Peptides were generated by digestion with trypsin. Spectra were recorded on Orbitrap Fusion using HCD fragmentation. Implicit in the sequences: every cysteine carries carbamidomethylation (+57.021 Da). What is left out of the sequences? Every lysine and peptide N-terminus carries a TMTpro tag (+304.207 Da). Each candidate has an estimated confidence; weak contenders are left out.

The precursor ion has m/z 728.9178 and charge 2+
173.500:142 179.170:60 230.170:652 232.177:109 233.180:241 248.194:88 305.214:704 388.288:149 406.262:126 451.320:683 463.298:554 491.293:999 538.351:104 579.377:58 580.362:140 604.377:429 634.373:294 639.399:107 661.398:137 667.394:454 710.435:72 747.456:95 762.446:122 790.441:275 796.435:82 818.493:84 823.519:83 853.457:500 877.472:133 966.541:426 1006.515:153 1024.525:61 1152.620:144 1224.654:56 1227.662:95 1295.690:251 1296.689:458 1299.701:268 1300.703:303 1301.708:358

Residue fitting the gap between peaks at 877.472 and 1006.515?
With a residue mass of 129.043, glutamate (E) matches the gap of 129.043.

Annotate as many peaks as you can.
451.320: y1+, 580.362: y2+, 667.394: y3+, 796.435: y4+, 853.457: y5+, 966.541: y6+, 491.293: b1+, 604.377: b2+, 661.398: b3+, 790.441: b4+, 877.472: b5+, 1006.515: b6+, 463.298: a1+, 762.446: a4+, 305.214: cleaved tag

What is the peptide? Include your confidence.
WLGESEK
Reliability: high
Also possible: nothing close

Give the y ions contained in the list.
y1, y2, y3, y4, y5 and y6.

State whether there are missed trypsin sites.
No, none.

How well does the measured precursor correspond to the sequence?
Since the calculated m/z is 728.9182, the error works out to -0.6 ppm.

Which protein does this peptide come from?
Vacuolar protein sorting-associated protein 4A (Vps4a, Q793F9), residues 201 to 207; it is shared, with other genes numbering 1.